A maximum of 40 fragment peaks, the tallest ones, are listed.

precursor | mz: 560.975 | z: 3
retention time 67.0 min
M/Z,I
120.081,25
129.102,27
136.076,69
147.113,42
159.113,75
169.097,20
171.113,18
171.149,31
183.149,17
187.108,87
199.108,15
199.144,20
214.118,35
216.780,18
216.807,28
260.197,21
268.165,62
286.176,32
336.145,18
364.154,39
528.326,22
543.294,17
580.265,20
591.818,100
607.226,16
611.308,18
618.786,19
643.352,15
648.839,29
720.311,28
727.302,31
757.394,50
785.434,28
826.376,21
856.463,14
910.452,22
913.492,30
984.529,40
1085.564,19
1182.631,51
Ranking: {"VSVVNPTAQCTHALLK": "firm"}
Mods: none
Monoisotopic mass: 1679.9029 Da
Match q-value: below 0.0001
From protein: Glypican-4 (Gpc4, P51655)
Position in protein: 235-250
Organism: Mus musculus
Observed mass: 1679.903 Da
Order not shown by the fragments: V1-S2, C10-L14
Explained peaks: y11(2+) at 591.818, b2 at 187.108, a2 at 159.113, b3-H2O at 268.165, y11 at 1182.631, y1 at 147.113, y9 at 984.529, int. VN at 214.118, b3 at 286.176, int. VV-CO at 171.149, y8 at 913.492, y12(2+) at 648.839, y7 at 785.434, y1-H2O at 129.102, y2 at 260.197, b2-H2O at 169.097, int. VV at 199.144, int. PT-CO at 171.113, y10(2+) at 543.294, int. PT at 199.108

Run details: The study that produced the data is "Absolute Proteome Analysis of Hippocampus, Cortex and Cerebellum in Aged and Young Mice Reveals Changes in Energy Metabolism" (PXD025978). Organism of origin: Mus musculus. Conditions of this sample: strain: C57BL/10J; extract: SDS lysate, MED FASP LysC and trypsin digest. For digestion, trypsin was used. Peptides were fragmented with HCD and the spectra were recorded on Q Exactive HF.